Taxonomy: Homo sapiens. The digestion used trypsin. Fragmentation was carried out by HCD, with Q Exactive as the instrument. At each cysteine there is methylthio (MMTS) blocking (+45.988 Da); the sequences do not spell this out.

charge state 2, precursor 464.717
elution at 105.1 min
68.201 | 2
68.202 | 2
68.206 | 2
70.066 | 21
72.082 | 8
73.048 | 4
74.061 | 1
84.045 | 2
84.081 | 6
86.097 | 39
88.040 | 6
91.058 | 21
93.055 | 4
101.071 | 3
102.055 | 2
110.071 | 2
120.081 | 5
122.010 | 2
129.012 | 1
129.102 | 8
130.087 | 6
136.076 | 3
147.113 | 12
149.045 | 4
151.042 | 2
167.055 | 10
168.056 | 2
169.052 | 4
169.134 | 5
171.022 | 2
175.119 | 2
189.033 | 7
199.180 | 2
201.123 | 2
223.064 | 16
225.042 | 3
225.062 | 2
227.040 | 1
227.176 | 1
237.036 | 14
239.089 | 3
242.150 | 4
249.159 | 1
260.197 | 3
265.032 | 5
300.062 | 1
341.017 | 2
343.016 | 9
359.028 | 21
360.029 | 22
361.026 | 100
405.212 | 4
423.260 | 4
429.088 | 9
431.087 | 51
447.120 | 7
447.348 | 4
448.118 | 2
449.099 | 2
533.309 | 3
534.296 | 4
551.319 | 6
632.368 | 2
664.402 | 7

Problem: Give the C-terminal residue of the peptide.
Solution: Lysine [K].

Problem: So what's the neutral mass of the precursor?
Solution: Evaluating 2 × (m/z − 1.00728) gives 927.419 Da.

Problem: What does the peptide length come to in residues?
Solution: It has 7 residues.

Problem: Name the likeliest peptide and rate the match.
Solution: {"DCIQYIK": "near certain"}

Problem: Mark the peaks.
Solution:
m/z 86.10: immonium L/I
m/z 237.04: a2+
m/z 147.11: y1+
m/z 129.10: y1-H2O+
m/z 664.40: y5+
m/z 551.32: y4+
m/z 88.04: a1+
m/z 130.09: y1-NH3+
m/z 84.08: immonium K-NH3
m/z 265.03: b2+
m/z 423.26: y3+
m/z 405.21: internal-IQY
m/z 534.30: y4-NH3+
m/z 260.20: y2+
m/z 533.31: y4-H2O+
m/z 136.08: immonium Y
m/z 101.07: immonium Q
m/z 84.05: immonium Q-NH3

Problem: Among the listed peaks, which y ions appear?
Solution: y1, y2, y3, y4 and y5.